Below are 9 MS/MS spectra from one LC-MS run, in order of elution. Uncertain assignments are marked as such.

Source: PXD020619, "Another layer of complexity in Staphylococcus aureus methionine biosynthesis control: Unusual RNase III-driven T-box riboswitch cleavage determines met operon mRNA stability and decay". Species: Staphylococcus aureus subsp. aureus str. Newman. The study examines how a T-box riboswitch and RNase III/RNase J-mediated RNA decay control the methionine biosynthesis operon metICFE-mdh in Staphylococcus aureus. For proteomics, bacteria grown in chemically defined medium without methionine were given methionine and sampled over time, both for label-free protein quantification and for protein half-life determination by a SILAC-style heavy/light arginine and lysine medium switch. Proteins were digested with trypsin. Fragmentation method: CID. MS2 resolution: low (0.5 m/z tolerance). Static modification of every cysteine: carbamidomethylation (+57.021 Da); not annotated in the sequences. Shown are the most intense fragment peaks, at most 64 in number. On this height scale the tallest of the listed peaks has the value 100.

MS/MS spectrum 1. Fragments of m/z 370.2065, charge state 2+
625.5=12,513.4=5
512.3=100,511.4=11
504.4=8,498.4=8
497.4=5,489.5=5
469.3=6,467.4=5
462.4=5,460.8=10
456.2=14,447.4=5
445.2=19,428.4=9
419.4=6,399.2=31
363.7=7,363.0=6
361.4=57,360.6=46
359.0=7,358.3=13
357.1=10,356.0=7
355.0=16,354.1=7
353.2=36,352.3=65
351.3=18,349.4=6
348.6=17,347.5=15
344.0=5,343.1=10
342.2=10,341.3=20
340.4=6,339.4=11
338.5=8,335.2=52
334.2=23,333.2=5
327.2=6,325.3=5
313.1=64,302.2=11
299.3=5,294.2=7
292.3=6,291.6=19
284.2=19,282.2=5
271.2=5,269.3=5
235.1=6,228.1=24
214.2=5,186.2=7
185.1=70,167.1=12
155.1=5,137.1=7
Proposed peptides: {"GGIIDEK(+8)": "98%"}
Matched peaks: [(155.1, "y1"), (284.2, "y2"), (399.2, "y3"), (512.3, "y4"), (625.5, "y5"), (313.1, "y5++"), (228.1, "b3"), (341.3, "b4"), (456.2, "b5"), (361.4, "prec-H2O++"), (513.4, "y4 13C")]

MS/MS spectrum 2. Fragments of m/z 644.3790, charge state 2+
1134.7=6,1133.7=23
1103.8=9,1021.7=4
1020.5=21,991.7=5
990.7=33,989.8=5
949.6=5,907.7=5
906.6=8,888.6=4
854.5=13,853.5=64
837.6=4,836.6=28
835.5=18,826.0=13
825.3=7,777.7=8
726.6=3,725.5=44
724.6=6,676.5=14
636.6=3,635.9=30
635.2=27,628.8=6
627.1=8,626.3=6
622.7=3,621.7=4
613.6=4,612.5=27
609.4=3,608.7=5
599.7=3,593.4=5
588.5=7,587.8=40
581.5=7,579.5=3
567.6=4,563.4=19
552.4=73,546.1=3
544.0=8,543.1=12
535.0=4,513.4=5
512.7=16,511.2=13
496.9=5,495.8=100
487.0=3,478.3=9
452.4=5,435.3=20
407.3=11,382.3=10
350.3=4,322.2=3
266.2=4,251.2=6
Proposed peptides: {"IALHQLTENIK(+8)": "99%"}
Matched peaks: [(382.3, "y3"), (612.5, "y5"), (725.5, "y6"), (853.5, "y7"), (990.7, "y8"), (495.8, "y8++"), (1103.8, "y9"), (552.4, "y9++"), (587.8, "y10++"), (435.3, "b4"), (563.4, "b5"), (676.5, "b6"), (906.6, "b8"), (1020.5, "b9"), (1133.7, "b10"), (251.2, "y2-NH3"), (835.5, "y7-H2O"), (836.6, "y7-NH3"), (888.6, "b8-H2O"), (407.3, "a4"), (511.2, "y4 or b9++"), (613.6, "y5 13C"), (726.6, "y6 13C"), (837.6, "y7-NH3 13C"), (854.5, "y7 13C"), (907.7, "b8 13C"), (991.7, "y8 13C"), (1021.7, "b9 13C"), (1134.7, "b10 13C")]

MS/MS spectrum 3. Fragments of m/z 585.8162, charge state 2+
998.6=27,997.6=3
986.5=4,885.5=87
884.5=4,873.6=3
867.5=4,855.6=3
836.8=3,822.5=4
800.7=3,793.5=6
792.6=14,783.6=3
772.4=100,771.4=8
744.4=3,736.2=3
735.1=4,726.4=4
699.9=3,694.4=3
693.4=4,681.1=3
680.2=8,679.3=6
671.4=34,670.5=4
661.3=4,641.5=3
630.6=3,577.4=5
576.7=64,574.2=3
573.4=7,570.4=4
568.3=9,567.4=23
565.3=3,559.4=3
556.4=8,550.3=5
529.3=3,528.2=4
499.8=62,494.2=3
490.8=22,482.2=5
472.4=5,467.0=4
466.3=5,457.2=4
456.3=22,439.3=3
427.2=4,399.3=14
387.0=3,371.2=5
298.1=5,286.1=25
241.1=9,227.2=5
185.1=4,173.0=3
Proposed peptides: {"TAILTDEEIR(+10)": "99%"}
Matched peaks: [(185.1, "y1"), (298.1, "y2"), (427.2, "y3"), (556.4, "y4"), (671.4, "y5"), (772.4, "y6"), (885.5, "y7"), (998.6, "y8"), (499.8, "y8++"), (173.0, "b2"), (286.1, "b3"), (399.3, "b4"), (744.4, "b7"), (873.6, "b8"), (986.5, "b9"), (867.5, "y7-H2O"), (490.8, "y8-H2O++"), (726.4, "b7-H2O"), (576.7, "prec-H2O++")]

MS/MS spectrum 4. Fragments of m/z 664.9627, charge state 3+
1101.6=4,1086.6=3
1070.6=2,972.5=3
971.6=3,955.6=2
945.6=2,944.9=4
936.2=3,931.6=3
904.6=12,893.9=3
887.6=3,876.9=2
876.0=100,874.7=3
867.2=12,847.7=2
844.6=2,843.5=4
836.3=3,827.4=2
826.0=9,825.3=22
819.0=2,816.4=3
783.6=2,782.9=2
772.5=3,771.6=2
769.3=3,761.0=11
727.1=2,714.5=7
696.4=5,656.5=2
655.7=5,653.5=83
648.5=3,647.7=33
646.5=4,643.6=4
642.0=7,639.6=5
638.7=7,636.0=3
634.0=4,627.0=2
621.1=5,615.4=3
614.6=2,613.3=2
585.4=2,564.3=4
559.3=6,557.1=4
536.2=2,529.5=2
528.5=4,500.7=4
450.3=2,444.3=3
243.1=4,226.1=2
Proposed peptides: {"NQTEEDYLICNYHQR(+10)": "99%"}
Matched peaks: [(450.3, "y3"), (613.3, "y4"), (696.4, "y10++"), (761.0, "y11++"), (825.3, "y12++"), (876.0, "y13++"), (243.1, "b2"), (904.6, "b14++"), (867.2, "y13-H2O++")]

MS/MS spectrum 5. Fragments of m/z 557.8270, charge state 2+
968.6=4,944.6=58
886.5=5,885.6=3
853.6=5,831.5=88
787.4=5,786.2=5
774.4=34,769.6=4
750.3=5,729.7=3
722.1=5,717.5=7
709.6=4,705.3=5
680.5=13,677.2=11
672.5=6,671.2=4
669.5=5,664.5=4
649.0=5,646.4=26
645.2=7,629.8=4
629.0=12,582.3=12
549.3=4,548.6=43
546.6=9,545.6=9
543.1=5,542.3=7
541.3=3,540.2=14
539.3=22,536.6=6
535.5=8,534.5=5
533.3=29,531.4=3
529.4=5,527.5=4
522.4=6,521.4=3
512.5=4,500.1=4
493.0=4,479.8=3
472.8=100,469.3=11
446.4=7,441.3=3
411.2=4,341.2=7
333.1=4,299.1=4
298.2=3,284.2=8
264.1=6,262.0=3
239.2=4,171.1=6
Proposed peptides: {"AVIGGAISLADK": "99%"}
Matched peaks: [(333.1, "y3"), (446.4, "y4"), (533.3, "y5"), (646.4, "y6"), (717.5, "y7"), (774.4, "y8"), (831.5, "y9"), (944.6, "y10"), (472.8, "y10++"), (171.1, "b2"), (284.2, "b3"), (341.2, "b4"), (469.3, "b6"), (582.3, "b7"), (669.5, "b8"), (853.6, "b10"), (968.6, "b11"), (441.3, "a6"), (548.6, "prec-H2O++")]

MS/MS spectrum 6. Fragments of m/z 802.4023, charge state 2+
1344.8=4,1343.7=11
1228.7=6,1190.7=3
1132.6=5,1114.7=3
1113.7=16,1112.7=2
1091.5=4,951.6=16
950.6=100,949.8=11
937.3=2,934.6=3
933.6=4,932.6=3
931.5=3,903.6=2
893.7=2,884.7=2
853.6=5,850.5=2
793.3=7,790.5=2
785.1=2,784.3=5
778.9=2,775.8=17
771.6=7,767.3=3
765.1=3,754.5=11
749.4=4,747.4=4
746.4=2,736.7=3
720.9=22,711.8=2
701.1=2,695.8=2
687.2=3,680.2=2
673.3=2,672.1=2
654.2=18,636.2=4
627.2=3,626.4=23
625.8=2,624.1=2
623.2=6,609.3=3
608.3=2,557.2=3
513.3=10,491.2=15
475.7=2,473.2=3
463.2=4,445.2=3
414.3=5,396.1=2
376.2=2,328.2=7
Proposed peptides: {"YPDDYPVQIVTGAR(+10)": "99%"}
Matched peaks: [(414.3, "y4"), (513.3, "y5"), (626.4, "y6"), (754.5, "y7"), (853.6, "y8"), (950.6, "y9"), (1113.7, "y10"), (1228.7, "y11"), (1343.7, "y12"), (720.9, "y13++"), (376.2, "b3"), (491.2, "b4"), (654.2, "b5"), (1091.5, "b9"), (1190.7, "b10"), (608.3, "y6-H2O"), (609.3, "y6-NH3"), (933.6, "y9-NH3"), (473.2, "b4-H2O"), (463.2, "a4"), (627.2, "y6 13C"), (951.6, "y9 13C"), (1114.7, "y10 13C"), (1344.8, "y12 13C")]

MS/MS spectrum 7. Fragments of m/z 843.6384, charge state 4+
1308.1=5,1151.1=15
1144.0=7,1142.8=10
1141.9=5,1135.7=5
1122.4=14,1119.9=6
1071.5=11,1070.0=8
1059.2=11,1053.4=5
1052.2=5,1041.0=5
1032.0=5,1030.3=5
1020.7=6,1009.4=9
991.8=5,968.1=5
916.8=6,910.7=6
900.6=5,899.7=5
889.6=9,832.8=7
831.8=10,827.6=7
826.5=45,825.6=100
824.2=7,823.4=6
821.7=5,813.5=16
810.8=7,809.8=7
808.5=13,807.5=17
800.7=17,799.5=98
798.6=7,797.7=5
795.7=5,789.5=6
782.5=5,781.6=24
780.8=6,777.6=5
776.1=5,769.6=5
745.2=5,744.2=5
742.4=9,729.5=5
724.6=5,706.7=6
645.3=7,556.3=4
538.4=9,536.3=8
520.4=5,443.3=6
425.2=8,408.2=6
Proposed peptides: {"LDEK(+8)GEPTLELNDDGGYFDLAPTDLGENCR(+10)": "60%"}
Matched peaks: [(645.3, "y5"), (1071.5, "y9"), (536.3, "y9++"), (1070.0, "y19++"), (777.6, "b7"), (1059.2, "b19++"), (1151.1, "b21++")]

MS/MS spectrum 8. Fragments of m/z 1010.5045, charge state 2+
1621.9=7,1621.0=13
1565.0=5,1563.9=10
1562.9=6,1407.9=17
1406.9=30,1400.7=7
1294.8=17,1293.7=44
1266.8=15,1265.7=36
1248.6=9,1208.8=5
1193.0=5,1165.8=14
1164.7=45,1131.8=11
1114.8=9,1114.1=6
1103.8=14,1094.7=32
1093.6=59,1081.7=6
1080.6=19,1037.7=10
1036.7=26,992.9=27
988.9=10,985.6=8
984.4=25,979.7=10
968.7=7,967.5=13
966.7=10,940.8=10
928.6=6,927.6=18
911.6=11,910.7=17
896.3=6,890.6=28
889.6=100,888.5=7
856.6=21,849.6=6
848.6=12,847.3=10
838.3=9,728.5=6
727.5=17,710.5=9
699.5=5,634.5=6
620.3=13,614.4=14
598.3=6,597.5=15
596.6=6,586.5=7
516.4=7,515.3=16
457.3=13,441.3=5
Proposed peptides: {"DIVINSIGQTMDLYGTNR(+10)": "90%"}
Matched peaks: [(457.3, "y4"), (620.3, "y5"), (848.6, "y7"), (979.7, "y8"), (1080.6, "y9"), (1265.7, "y11"), (441.3, "b4"), (1400.7, "b13"), (1563.9, "b14"), (1621.0, "b15"), (1248.6, "y11-NH3"), (614.4, "a6"), (727.5, "a7"), (849.6, "y7 13C"), (1081.7, "y9 13C"), (1266.8, "y11 13C"), (1565.0, "b14 13C"), (1621.9, "b15 13C")]

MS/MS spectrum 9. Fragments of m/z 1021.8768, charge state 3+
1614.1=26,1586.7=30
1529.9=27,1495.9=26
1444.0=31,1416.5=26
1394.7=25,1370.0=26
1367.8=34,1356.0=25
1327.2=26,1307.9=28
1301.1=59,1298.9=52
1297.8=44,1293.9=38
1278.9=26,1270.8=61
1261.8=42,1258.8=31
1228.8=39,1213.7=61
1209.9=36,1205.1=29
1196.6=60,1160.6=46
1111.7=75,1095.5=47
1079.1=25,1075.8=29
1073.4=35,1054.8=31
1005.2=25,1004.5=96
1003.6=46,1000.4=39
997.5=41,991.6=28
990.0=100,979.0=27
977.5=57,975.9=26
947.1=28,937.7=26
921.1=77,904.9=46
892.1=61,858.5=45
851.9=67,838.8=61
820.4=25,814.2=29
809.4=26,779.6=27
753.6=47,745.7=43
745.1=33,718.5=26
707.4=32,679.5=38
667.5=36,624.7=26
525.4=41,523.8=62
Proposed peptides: {"LVVVGGGYIGSELGTAFANFGSEVTILEGAK(+8)": "90%"}
Matched peaks: [(838.8, "y8"), (1054.8, "y10"), (1111.7, "y11"), (1258.8, "y12"), (1444.0, "y14"), (1160.6, "y23++"), (1298.9, "y26++"), (745.7, "b8"), (858.5, "b9"), (977.5, "b20++"), (1213.7, "b25++"), (525.4, "y5 or b6")]